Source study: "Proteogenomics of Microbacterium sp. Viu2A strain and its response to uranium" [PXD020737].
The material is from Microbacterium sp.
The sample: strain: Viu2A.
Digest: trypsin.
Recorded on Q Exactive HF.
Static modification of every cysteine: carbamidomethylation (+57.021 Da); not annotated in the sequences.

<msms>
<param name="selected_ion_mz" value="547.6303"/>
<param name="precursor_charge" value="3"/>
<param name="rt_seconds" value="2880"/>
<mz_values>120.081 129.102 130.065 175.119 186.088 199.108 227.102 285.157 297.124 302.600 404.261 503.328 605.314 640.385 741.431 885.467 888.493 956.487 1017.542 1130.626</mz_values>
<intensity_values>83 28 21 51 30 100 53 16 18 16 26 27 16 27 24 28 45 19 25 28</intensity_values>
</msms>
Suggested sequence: PEGQVLEFTHVTKR - 99%
Monoisotopic mass: 1639.8682 Da; Error: +0.5 ppm; Bond coverage: 9 of 13; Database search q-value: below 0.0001; Observed mass: 1639.869 Da
Ions assigned: y1 (175.12); y3 (404.26); y4 (503.33); y5 (640.39); y6 (741.43); y7 (888.49); y8 (1017.54); y9 (1130.63); b2 (227.10); a2 (199.11); internal-GQ (186.09); internal-GQV (285.16); imm. F (120.08)